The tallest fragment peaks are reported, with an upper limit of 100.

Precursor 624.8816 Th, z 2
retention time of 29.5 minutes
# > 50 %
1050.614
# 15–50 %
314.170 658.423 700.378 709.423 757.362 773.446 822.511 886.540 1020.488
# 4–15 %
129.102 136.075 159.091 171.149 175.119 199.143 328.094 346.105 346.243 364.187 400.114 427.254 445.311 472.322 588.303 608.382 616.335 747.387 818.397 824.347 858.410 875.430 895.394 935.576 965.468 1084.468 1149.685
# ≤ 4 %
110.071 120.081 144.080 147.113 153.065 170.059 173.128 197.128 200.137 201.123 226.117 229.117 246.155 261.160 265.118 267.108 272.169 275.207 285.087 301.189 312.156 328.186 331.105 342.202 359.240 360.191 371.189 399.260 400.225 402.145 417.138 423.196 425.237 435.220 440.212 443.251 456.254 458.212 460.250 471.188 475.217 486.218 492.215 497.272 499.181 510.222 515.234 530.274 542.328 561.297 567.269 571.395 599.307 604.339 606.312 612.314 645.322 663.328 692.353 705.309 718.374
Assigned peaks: y1 at 147.113; y2 at 275.207; y3 at 346.243; y4 at 445.311; y6 at 709.423; y7 at 822.511; y9 at 1050.614; y10 at 1149.685; b2 at 199.143; b3 at 314.170; b4 at 427.254; y1-H2O at 129.102; a2 at 171.149; a4 at 399.260; int. AK at 200.137; int. DL-CO at 201.123; int. DL at 229.117; int. TY at 265.118; int. VDL at 328.186; int. DLI at 342.202; int. TYV at 364.187; int. TYVA at 435.220; int. DLIT at 443.251; imm(Y) at 136.075
What it could be:
1. VVDLITYVAKK | near certain
Molecular formula: C59H101N13O16
Explained intensity: 44%
Backbone bonds with an ion: 9 of 10
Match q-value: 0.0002
Source protein: Glyceraldehyde-3-phosphate dehydrogenase (PPAR00522_LOCUS9514, A0A7S0V1G1)

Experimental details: Species: Polytomella sp. SAG 198.80. Sample details: strain: SAG 198.80; material: cells; medium: HBP medium with butyrate (1 gC/L); time: exponential growth phase. Cleaved with trypsin. Acquired on Q Exactive HF.